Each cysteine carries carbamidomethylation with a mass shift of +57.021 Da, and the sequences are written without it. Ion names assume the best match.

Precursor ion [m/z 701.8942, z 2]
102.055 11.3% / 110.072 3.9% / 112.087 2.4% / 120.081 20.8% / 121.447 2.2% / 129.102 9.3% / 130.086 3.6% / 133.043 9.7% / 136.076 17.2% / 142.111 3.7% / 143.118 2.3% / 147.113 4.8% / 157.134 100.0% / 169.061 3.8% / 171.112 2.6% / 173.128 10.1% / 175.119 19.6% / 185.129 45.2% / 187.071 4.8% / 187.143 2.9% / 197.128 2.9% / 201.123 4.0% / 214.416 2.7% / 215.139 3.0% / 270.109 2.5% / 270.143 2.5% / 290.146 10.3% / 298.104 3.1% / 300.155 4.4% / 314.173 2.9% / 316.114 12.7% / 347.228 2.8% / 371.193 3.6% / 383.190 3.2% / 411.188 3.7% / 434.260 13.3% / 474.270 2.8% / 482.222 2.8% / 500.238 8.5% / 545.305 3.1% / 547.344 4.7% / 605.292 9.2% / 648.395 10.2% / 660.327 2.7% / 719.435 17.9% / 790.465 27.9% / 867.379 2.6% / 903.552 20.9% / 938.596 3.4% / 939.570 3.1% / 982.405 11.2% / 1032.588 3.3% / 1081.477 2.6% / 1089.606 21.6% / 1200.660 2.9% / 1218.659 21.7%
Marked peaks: 102.055 (Imm-E), 129.102 (y1-H2O), 130.086 (y1-NH3), 147.113 (y1), 157.134 (a2), 169.061 (int(EG-H2O)), 173.128 (int(IS-CO)), 185.129 (b2), 187.071 (int(EG)), 187.143 (int(TI-CO)), 197.128 (int(TI-H2O)), 201.123 (int(IS)), 215.139 (int(TI)), 298.104 (int(EGE-H2O)), 300.155 (int(IEG)), 314.173 (b3), 316.114 (int(EGE)), 347.228 (y3), 371.193 (b4), 434.260 (y4), 482.222 (b5-H2O), 500.238 (b5), 545.305 (y11++), 547.344 (y5), 648.395 (y6), 719.435 (y7), 790.465 (y8), 903.552 (y9), 1032.588 (y10), 1089.606 (y11), 1200.660 (y12-H2O), 1218.659 (y12)
Shortlist: {"AIEGELAATISSIK": "99%"}
Mods: none
Mass error: +1.7 ppm
Bond coverage: 11 of 13
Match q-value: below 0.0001
Protein: Flagellar M-ring protein FliF (fliF, A0ACD4B8T8)
Residues the ladder does not order: A1-I2, S12-I13

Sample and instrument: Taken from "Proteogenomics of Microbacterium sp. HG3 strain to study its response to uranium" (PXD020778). The sample comes from Microbacterium sp. Conditions of this sample: strain: HG3. Cleaved with trypsin. Spectrometer: Q Exactive HF.